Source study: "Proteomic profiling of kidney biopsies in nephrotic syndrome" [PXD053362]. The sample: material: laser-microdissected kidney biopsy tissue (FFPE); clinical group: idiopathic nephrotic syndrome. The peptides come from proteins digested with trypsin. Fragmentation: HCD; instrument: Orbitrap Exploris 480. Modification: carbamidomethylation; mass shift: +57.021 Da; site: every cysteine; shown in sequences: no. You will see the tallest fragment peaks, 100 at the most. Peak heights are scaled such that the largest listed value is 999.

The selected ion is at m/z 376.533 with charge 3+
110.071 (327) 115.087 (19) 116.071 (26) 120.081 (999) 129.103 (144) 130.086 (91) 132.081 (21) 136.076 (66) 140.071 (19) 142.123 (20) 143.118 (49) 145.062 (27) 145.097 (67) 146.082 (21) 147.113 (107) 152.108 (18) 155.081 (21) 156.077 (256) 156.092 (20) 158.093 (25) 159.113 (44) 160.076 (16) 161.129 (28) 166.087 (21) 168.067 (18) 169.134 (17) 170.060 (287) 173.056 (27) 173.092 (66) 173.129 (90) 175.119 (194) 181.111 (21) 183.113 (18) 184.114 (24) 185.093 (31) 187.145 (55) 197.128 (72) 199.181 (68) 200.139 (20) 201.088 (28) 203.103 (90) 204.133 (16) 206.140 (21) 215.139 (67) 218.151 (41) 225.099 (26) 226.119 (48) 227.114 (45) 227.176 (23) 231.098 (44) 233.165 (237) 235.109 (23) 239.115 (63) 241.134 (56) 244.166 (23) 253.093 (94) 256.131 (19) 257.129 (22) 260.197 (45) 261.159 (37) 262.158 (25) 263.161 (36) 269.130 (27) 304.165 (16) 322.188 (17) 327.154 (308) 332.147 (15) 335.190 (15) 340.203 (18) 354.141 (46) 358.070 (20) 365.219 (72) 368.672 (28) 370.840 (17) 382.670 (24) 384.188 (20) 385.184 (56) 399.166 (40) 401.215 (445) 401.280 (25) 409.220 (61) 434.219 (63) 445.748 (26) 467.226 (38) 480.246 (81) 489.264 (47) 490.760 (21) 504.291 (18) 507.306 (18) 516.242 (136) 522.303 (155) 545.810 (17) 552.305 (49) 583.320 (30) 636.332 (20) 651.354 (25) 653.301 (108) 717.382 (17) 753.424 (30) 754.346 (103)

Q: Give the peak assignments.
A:
- 175.12: y1 +R
- 304.17: y2 +E
- 401.22: y3 +P
- 516.24: y4 +D
- 653.30: y5 +H
- 327.15: y5++
- 754.35: y6 +T
- 434.22: y7++ +L
- 490.76: y8++ +I
- 261.16: b2 +FI
- 158.09: y1-NH3
- 384.19: y3-NH3
- 368.67: y6-H2O++
- 233.17: a2
- 187.15: internal-LT-CO
- 197.13: internal-LT-H2O
- 199.18: internal-IL-CO
- 215.14: internal-LT
- 225.10: internal-HD-CO
- 227.18: internal-IL
- 239.12: internal-TH
- 253.09: internal-HD
- 354.14: internal-THD
- 467.23: internal-LTHD
- 110.07: imm. H
- 120.08: imm. F

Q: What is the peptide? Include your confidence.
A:
#1 FILTHDPER 0.99